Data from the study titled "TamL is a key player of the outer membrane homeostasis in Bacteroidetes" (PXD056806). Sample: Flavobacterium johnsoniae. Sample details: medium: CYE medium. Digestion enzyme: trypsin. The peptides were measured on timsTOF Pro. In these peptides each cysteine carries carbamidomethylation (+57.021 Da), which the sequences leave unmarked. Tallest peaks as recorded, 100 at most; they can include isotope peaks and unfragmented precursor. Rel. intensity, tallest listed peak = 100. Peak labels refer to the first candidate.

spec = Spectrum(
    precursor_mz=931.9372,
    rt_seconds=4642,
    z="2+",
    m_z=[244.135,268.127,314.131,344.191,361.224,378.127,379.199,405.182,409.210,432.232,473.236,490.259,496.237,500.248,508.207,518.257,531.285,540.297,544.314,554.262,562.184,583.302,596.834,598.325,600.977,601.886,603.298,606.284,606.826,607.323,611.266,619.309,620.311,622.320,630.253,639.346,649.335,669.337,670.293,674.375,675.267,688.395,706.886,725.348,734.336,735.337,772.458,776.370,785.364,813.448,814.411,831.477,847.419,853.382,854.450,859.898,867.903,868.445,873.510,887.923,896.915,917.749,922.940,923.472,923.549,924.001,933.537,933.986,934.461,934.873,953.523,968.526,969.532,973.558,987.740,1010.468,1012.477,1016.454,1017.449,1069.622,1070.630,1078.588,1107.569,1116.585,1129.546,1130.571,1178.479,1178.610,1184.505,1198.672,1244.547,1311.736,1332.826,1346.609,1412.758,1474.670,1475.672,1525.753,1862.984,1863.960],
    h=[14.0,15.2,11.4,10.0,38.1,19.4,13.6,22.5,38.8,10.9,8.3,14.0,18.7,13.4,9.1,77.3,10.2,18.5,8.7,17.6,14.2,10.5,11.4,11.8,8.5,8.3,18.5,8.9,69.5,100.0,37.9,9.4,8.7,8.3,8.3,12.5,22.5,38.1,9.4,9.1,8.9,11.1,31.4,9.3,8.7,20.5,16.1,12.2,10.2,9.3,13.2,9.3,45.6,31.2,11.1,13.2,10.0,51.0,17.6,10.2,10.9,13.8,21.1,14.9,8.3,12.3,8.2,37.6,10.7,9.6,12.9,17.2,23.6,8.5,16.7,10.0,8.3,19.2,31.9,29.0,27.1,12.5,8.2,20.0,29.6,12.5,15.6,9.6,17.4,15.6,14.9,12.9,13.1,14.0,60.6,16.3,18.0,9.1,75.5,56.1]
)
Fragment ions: 518.257 b5 | 847.419 b8 | 409.210 y3 | 611.266 y5 | 853.382 y7 | 1129.546 y9 | 922.940 precursor-H2O++ | 1016.454 y8 | 496.237 y4 | 1475.672 y12 M+1 | 1474.670 y12 | 1244.547 y10 | 500.248 b5-H2O | 785.364 y13-H2O++ | 887.923 y15-NH3++ | 867.903 y14++ | 1010.468 b9 | 619.309 b6 | 734.336 b7
Top candidate: AGFIETDIYELDSFDK
P(correct): 0.99
Other contenders: none close
PTMs: none | Formula: C85H123N17O30 | Theoretical neutral mass: 1861.8622 Da | Error: -1.2 ppm | Bonds covered: 10 of 15 | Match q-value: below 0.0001 | Neutral mass: 1861.860 Da